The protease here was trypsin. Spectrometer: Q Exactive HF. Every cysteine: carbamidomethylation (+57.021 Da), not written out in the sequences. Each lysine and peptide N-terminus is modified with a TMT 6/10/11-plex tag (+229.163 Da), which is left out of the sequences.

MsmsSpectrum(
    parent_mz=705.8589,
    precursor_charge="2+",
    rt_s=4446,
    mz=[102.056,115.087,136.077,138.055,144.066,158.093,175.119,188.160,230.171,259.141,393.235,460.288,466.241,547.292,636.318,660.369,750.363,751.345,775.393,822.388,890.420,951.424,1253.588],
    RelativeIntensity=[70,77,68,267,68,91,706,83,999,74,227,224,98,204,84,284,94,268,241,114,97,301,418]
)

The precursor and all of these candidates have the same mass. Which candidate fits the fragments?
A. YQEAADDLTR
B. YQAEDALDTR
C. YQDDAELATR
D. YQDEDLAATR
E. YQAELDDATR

Final answer: C, YQDDAELATR. How many b and y ions match? 3 for A, 3 for B, 10 for C, 5 for D and 3 for E.

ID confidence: 0.99
Ions assigned: immonium E at 102.056; immonium Y at 136.077; y(1)-NH3 at 158.093; y(1) at 175.119; cleaved tag at 230.171; y(2)-NH3 at 259.141; b(1) at 393.235; y(4) at 460.288; b(3) at 636.318; y(6) at 660.369; b(4) at 751.345; y(7) at 775.393; b(5) at 822.388; y(8) at 890.420; b(6) at 951.424